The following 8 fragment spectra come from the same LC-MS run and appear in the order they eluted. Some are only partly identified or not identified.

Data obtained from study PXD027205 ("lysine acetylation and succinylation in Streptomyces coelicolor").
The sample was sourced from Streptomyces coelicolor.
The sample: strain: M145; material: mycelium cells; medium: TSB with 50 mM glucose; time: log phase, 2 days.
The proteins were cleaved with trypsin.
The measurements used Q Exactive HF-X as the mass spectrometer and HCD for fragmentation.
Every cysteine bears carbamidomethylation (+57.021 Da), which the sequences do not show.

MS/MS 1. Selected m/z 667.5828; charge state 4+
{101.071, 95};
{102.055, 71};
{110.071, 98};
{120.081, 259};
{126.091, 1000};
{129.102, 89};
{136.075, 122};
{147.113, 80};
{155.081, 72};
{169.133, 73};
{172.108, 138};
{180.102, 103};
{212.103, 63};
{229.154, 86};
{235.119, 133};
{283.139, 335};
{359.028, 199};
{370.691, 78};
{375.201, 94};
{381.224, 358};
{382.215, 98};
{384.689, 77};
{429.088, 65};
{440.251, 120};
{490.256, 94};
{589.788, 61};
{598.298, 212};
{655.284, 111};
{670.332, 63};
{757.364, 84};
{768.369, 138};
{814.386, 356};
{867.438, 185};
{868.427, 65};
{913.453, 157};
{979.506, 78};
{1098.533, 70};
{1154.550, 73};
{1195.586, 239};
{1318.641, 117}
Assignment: LM[+15.9949]AGHELVTEGFK[+42.0106]PGQVGSSAMPHK with an M+1 precursor
ID confidence: 98%
Alternatives: none found
Marked peaks:
{101.071, 95} "Imm-Q";
{102.055, 71} "Imm-E";
{110.071, 98} "Imm-H";
{120.081, 259} "Imm-F";
{126.091, 1000} "Imm-K(ac)-NH3";
{129.102, 89} "y1-H2O";
{136.075, 122} "unknown";
{147.113, 80} "y1";
{155.081, 72} "int PG";
{169.133, 73} "unknown";
{172.108, 138} "unknown";
{180.102, 103} "unknown";
{212.103, 63} "unknown";
{229.154, 86} "unknown";
{235.119, 133} "int PH";
{283.139, 335} "int PGQ";
{359.028, 199} "unknown";
{370.691, 78} "unknown";
{375.201, 94} "int GFK[+42.0106]";
{381.224, 358} "y3";
{382.215, 98} "unknown";
{384.689, 77} "b7^2";
{429.088, 65} "unknown";
{440.251, 120} "unknown";
{490.256, 94} "unknown";
{589.788, 61} "y12-NH3^2";
{598.298, 212} "y12^2";
{655.284, 111} "b6";
{670.332, 63} "y6";
{757.364, 84} "y7";
{768.369, 138} "b7";
{814.386, 356} "y8";
{867.438, 185} "b8";
{868.427, 65} "b16-H2O^2";
{913.453, 157} "y9";
{979.506, 78} "unknown";
{1098.533, 70} "y11";
{1154.550, 73} "b11";
{1195.586, 239} "y12";
{1318.641, 117} "unknown"

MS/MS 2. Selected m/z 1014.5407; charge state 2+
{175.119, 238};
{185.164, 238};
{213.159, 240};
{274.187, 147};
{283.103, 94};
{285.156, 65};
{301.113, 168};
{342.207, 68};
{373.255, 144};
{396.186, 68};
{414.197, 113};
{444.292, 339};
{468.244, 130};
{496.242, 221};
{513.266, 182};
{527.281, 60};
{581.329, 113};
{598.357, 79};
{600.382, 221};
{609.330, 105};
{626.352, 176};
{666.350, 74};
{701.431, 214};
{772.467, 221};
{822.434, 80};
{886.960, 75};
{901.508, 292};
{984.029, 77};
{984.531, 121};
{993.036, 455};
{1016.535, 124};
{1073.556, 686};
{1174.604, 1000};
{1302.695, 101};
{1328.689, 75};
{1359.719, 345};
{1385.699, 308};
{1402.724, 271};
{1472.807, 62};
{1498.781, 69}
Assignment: VLEGNLGK[+43.0058]TGDEATGVAVVR
ID confidence: 90%
Alternatives: none found
Marked peaks:
{175.119, 238} "y1";
{185.164, 238} "a2";
{213.159, 240} "b2";
{274.187, 147} "y2";
{283.103, 94} "int EGN-H2O";
{285.156, 65} "int GNL";
{301.113, 168} "int EGN";
{342.207, 68} "unknown";
{373.255, 144} "y3";
{396.186, 68} "unknown";
{414.197, 113} "int LEGN";
{444.292, 339} "y4";
{468.244, 130} "unknown";
{496.242, 221} "b5-NH3";
{513.266, 182} "b5";
{527.281, 60} "unknown";
{581.329, 113} "unknown";
{598.357, 79} "a6";
{600.382, 221} "y6";
{609.330, 105} "b6-NH3";
{626.352, 176} "b6";
{666.350, 74} "b7-NH3";
{701.431, 214} "y7";
{772.467, 221} "y8";
{822.434, 80} "unknown";
{886.960, 75} "unknown";
{901.508, 292} "y9";
{984.029, 77} "unknown";
{984.531, 121} "unknown";
{993.036, 455} "unknown";
{1016.535, 124} "y10";
{1073.556, 686} "y11";
{1174.604, 1000} "y12";
{1302.695, 101} "unknown";
{1328.689, 75} "y13-NH3";
{1359.719, 345} "unknown";
{1385.699, 308} "y14-NH3";
{1402.724, 271} "y14";
{1472.807, 62} "unknown";
{1498.781, 69} "y15-NH3"

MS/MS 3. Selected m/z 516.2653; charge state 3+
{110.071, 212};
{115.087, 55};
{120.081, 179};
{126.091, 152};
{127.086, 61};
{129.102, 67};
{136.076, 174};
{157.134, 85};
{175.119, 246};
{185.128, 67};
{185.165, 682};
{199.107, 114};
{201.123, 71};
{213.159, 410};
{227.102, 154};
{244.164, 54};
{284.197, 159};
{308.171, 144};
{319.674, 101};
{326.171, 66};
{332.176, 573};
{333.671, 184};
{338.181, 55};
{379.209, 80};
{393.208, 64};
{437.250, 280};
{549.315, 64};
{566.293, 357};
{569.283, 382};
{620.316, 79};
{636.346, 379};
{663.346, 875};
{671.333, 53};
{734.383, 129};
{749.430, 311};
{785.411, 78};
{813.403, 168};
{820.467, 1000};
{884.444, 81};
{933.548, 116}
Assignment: K[+42.0106]HGFGPFAPEVYR
ID confidence: 99%
Alternatives: none found
Marked peaks:
{110.071, 212} "Imm-H";
{115.087, 55} "unknown";
{120.081, 179} "Imm-F";
{126.091, 152} "Imm-K(ac)-NH3";
{127.086, 61} "unknown";
{129.102, 67} "unknown";
{136.076, 174} "Imm-Y";
{157.134, 85} "unknown";
{175.119, 246} "y1";
{185.128, 67} "unknown";
{185.165, 682} "unknown";
{199.107, 114} "int PE-CO";
{201.123, 71} "unknown";
{213.159, 410} "unknown";
{227.102, 154} "int PE";
{244.164, 54} "unknown";
{284.197, 159} "unknown";
{308.171, 144} "b2";
{319.674, 101} "unknown";
{326.171, 66} "int PEV";
{332.176, 573} "y5^2";
{333.671, 184} "b6^2";
{338.181, 55} "y2";
{379.209, 80} "unknown";
{393.208, 64} "unknown";
{437.250, 280} "y3";
{549.315, 64} "unknown";
{566.293, 357} "y4";
{569.283, 382} "b5";
{620.316, 79} "y11^2";
{636.346, 379} "unknown";
{663.346, 875} "y5";
{671.333, 53} "unknown";
{734.383, 129} "y6";
{749.430, 311} "unknown";
{785.411, 78} "a7";
{813.403, 168} "b7";
{820.467, 1000} "unknown";
{884.444, 81} "b8";
{933.548, 116} "unknown"

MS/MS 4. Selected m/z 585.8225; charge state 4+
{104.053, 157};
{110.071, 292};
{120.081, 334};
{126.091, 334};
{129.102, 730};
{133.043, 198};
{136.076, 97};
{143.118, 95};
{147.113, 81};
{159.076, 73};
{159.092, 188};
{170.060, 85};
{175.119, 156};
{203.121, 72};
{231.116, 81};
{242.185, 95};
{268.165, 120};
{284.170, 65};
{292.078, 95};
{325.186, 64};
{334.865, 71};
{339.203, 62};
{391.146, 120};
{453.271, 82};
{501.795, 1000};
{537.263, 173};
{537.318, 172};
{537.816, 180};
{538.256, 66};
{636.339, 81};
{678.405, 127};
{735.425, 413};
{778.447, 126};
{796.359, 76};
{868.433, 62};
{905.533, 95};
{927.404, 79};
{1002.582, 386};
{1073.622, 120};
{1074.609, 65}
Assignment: IKPPAGVDVCMVAPK[+42.0106]GPGHLVR
ID confidence: 90%
Alternatives: none found
Marked peaks:
{104.053, 157} "Imm-M";
{110.071, 292} "Imm-H";
{120.081, 334} "unknown";
{126.091, 334} "Imm-K(ac)-NH3";
{129.102, 730} "unknown";
{133.043, 198} "Imm-C(cam)";
{136.076, 97} "unknown";
{143.118, 95} "Imm-K(ac)";
{147.113, 81} "unknown";
{159.076, 73} "unknown";
{159.092, 188} "unknown";
{170.060, 85} "unknown";
{175.119, 156} "y1";
{203.121, 72} "int MV-CO";
{231.116, 81} "int MV";
{242.185, 95} "b2";
{268.165, 120} "int PK[+42.0106]";
{284.170, 65} "unknown";
{292.078, 95} "int CM";
{325.186, 64} "int PK[+42.0106]G";
{334.865, 71} "y9^3";
{339.203, 62} "int APK[+42.0106]";
{391.146, 120} "int VCM";
{453.271, 82} "y8^2";
{501.795, 1000} "y9^2";
{537.263, 173} "int PPAGVD";
{537.318, 172} "y10^2";
{537.816, 180} "y10^2 isotope";
{538.256, 66} "unknown";
{636.339, 81} "unknown";
{678.405, 127} "y6";
{735.425, 413} "y7";
{778.447, 126} "b8";
{796.359, 76} "unknown";
{868.433, 62} "unknown";
{905.533, 95} "y8";
{927.404, 79} "unknown";
{1002.582, 386} "y9";
{1073.622, 120} "y10";
{1074.609, 65} "unknown"

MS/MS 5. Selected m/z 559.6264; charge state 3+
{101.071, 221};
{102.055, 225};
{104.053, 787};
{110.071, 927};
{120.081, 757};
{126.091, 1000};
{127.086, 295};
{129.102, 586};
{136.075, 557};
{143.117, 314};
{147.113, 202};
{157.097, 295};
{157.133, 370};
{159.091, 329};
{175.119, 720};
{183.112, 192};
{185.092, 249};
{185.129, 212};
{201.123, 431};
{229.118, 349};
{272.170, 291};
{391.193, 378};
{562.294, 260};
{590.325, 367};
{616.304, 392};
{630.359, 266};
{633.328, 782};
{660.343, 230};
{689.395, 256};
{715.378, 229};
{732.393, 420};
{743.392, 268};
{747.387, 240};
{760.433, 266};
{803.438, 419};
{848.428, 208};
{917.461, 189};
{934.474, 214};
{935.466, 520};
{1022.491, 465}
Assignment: LDVGTSGLMAVAK[+43.0058]SER
ID confidence: 90%
Alternatives: none found
Marked peaks:
{101.071, 221} "unknown";
{102.055, 225} "Imm-E";
{104.053, 787} "Imm-M";
{110.071, 927} "unknown";
{120.081, 757} "unknown";
{126.091, 1000} "unknown";
{127.086, 295} "unknown";
{129.102, 586} "unknown";
{136.075, 557} "unknown";
{143.117, 314} "unknown";
{147.113, 202} "unknown";
{157.097, 295} "unknown";
{157.133, 370} "unknown";
{159.091, 329} "unknown";
{175.119, 720} "y1";
{183.112, 192} "unknown";
{185.092, 249} "unknown";
{185.129, 212} "unknown";
{201.123, 431} "a2";
{229.118, 349} "b2";
{272.170, 291} "unknown";
{391.193, 378} "y3";
{562.294, 260} "y4";
{590.325, 367} "unknown";
{616.304, 392} "y5-NH3";
{630.359, 266} "unknown";
{633.328, 782} "y5";
{660.343, 230} "unknown";
{689.395, 256} "unknown";
{715.378, 229} "y6-NH3";
{732.393, 420} "y6";
{743.392, 268} "b8";
{747.387, 240} "unknown";
{760.433, 266} "unknown";
{803.438, 419} "y7";
{848.428, 208} "unknown";
{917.461, 189} "unknown";
{934.474, 214} "y8";
{935.466, 520} "unknown";
{1022.491, 465} "unknown"

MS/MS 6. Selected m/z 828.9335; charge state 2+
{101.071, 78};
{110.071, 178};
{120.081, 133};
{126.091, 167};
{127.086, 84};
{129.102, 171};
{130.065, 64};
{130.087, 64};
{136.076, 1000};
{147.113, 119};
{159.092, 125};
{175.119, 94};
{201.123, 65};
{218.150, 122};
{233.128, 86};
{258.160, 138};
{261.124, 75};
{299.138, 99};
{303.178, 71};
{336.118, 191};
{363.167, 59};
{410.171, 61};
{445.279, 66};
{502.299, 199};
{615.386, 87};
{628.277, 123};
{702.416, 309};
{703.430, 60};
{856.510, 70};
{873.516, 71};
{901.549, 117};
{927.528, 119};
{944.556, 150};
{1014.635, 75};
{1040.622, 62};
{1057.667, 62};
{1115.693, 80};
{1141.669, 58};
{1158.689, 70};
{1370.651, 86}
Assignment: GDYYTLAK[+43.0058]SLGGGIAK
ID confidence: 90%
Alternatives: none found
Marked peaks:
{101.071, 78} "unknown";
{110.071, 178} "unknown";
{120.081, 133} "unknown";
{126.091, 167} "unknown";
{127.086, 84} "unknown";
{129.102, 171} "y1-H2O";
{130.065, 64} "unknown";
{130.087, 64} "y1-NH3";
{136.076, 1000} "Imm-Y";
{147.113, 119} "y1";
{159.092, 125} "unknown";
{175.119, 94} "unknown";
{201.123, 65} "y2-NH3";
{218.150, 122} "y2";
{233.128, 86} "unknown";
{258.160, 138} "unknown";
{261.124, 75} "unknown";
{299.138, 99} "unknown";
{303.178, 71} "unknown";
{336.118, 191} "b3";
{363.167, 59} "unknown";
{410.171, 61} "unknown";
{445.279, 66} "y5";
{502.299, 199} "y6";
{615.386, 87} "y7";
{628.277, 123} "unknown";
{702.416, 309} "y8";
{703.430, 60} "unknown";
{856.510, 70} "unknown";
{873.516, 71} "y9";
{901.549, 117} "unknown";
{927.528, 119} "y10-NH3";
{944.556, 150} "y10";
{1014.635, 75} "unknown";
{1040.622, 62} "y11-NH3";
{1057.667, 62} "unknown";
{1115.693, 80} "unknown";
{1141.669, 58} "y12-NH3";
{1158.689, 70} "y12";
{1370.651, 86} "unknown"

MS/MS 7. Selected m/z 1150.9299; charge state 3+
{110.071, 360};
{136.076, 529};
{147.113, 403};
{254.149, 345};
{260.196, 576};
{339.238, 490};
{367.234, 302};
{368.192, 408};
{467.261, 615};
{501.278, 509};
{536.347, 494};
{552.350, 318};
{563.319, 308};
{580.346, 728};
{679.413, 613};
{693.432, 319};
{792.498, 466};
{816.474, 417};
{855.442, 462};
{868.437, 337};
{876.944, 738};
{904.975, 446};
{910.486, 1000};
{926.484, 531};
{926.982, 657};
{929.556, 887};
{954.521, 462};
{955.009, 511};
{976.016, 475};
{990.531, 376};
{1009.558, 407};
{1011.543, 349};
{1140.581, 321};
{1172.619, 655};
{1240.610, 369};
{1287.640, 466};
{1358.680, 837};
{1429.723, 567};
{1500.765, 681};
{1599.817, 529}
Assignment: IPGVNVLVHPECK[+43.0058]HEVVAAADYVGSTEYIIK
ID confidence: 80%
Alternatives: none found
Marked peaks:
{110.071, 360} "Imm-H";
{136.076, 529} "Imm-Y";
{147.113, 403} "y1";
{254.149, 345} "int PGV";
{260.196, 576} "y2";
{339.238, 490} "a4";
{367.234, 302} "b4";
{368.192, 408} "int PGVN";
{467.261, 615} "int PGVNV";
{501.278, 509} "unknown";
{536.347, 494} "y4";
{552.350, 318} "a6";
{563.319, 308} "b6-NH3";
{580.346, 728} "b6";
{679.413, 613} "unknown";
{693.432, 319} "b7";
{792.498, 466} "b8";
{816.474, 417} "unknown";
{855.442, 462} "unknown";
{868.437, 337} "b15-NH3^2";
{876.944, 738} "b15^2";
{904.975, 446} "unknown";
{910.486, 1000} "y8";
{926.484, 531} "b16^2";
{926.982, 657} "b16^2 isotope";
{929.556, 887} "b9";
{954.521, 462} "unknown";
{955.009, 511} "unknown";
{976.016, 475} "b17^2";
{990.531, 376} "unknown";
{1009.558, 407} "y9";
{1011.543, 349} "b18^2";
{1140.581, 321} "unknown";
{1172.619, 655} "y10";
{1240.610, 369} "unknown";
{1287.640, 466} "y11";
{1358.680, 837} "y12";
{1429.723, 567} "y13";
{1500.765, 681} "y14";
{1599.817, 529} "y15"

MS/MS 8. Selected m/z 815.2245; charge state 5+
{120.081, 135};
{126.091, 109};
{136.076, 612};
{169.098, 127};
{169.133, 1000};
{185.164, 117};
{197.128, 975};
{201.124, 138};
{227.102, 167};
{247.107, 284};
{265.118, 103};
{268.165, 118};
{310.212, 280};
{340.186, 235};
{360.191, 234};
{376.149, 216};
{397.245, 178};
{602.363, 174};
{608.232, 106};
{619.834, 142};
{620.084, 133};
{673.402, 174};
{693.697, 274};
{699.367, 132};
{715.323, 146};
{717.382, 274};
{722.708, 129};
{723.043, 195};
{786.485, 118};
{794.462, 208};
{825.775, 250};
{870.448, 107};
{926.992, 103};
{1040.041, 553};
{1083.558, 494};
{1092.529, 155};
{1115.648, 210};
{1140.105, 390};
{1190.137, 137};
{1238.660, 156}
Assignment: YTLPELPYDYSALAPVISPEIIELHHDK[+42.0106]HHAAYVK
ID confidence: 70%
Alternatives: YTLPELPYDYSALAPVISPEIIELHHDKHHAAYVK[+42.0106] (20%)
The peaks do not settle the modification site.
Marked peaks, taking the likeliest candidate:
{120.081, 135} "unknown";
{126.091, 109} "Imm-K(ac)-NH3";
{136.076, 612} "Imm-Y";
{169.098, 127} "int AP";
{169.133, 1000} "int PV-CO";
{185.164, 117} "unknown";
{197.128, 975} "int PV";
{201.124, 138} "int IS";
{227.102, 167} "int PE";
{247.107, 284} "b2-H2O";
{265.118, 103} "b2";
{268.165, 118} "int APV";
{310.212, 280} "int PVI";
{340.186, 235} "int LPE";
{360.191, 234} "b3-H2O";
{376.149, 216} "int PYD";
{397.245, 178} "int PVIS";
{602.363, 174} "unknown";
{608.232, 106} "unknown";
{619.834, 142} "unknown";
{620.084, 133} "unknown";
{673.402, 174} "unknown";
{693.697, 274} "y17^3";
{699.367, 132} "b6-H2O";
{715.323, 146} "unknown";
{717.382, 274} "b6";
{722.708, 129} "y18^3";
{723.043, 195} "y18^3 isotope";
{786.485, 118} "unknown";
{794.462, 208} "unknown";
{825.775, 250} "y21^3";
{870.448, 107} "y14^2";
{926.992, 103} "y15^2";
{1040.041, 553} "y17^2";
{1083.558, 494} "y18^2";
{1092.529, 155} "b9";
{1115.648, 210} "unknown";
{1140.105, 390} "y19^2";
{1190.137, 137} "unknown";
{1238.660, 156} "unknown"